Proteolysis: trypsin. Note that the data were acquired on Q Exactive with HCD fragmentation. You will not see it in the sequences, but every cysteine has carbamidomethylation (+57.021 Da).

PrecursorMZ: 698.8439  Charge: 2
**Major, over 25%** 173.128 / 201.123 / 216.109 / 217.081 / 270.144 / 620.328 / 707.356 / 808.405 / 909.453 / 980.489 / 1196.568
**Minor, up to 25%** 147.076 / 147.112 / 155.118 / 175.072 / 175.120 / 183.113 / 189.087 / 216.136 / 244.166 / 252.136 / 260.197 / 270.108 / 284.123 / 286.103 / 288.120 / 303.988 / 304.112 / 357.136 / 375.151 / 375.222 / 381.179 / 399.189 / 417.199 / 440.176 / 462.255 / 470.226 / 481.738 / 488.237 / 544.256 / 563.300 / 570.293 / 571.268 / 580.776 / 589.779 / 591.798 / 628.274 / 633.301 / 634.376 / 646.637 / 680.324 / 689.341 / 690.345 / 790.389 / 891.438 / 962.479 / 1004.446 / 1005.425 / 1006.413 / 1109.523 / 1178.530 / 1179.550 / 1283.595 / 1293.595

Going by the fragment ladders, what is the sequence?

From precursor m/z 698.8439 and charge 2+, the neutral mass comes to 1395.673 Da.

y ions: C-terminus first, starting mass water plus a proton (19.018):
y1 147.112: +128.094 = K
y2 260.197: +113.085 = L/I
y3 375.222: +115.025 = D
y4 462.255: +87.033 = S
y5 563.300: +101.045 = T
y6 620.328: +57.028 = G
y7 707.356: +87.028 = S
y8 808.405: +101.049 = T
y9 909.453: +101.048 = T
y10 980.489: +71.036 = A
y11 1109.523: +129.034 = E
y12 1196.568: +87.045 = S
y13 1283.595: +87.027 = S
Gap from the last y ion to MH+: 113.09 = L/I

b series read N-terminus first; origin at a proton (1.007):
b2 201.123: +200.116 = possibly L/I + S, or T + V
b4 417.199: +216.076 = possibly D + T, or E + S
b5 488.237: +71.038 = A

Result: LSSEATTSGTSDLK, 1395.673 Da (calculated). Caveat: nothing in these steps tells L from I.

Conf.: 0.99
Marked peaks: 147.076 (int SS-CO), 147.112 (y1), 173.128 (a2), 175.072 (int SS), 183.113 (b2-H2O), 189.087 (int TS), 201.123 (b2), 217.081 (int SE), 260.197 (y2), 270.108 (int SEA-H2O), 270.144 (b3-H2O), 286.103 (int SSE-H2O), 288.120 (int SEA), 304.112 (int SSE), 375.151 (int SSEA), 375.222 (y3), 399.189 (b4-H2O), 417.199 (b4), 462.255 (y4), 470.226 (b5-H2O), 481.738 (y10-H2O 2+), 488.237 (b5), 563.300 (y5), 571.268 (b6-H2O), 589.779 (y12-H2O 2+), 620.328 (y6), 633.301 (y13-H2O 2+), 689.341 (y7-H2O), 707.356 (y7), 790.389 (y8-H2O), 808.405 (y8), 891.438 (y9-H2O), 909.453 (y9), 962.479 (y10-H2O), 980.489 (y10), 1004.446 (b11-H2O), 1109.523 (y11), 1179.550 (y12-NH3), 1196.568 (y12), 1283.595 (y13)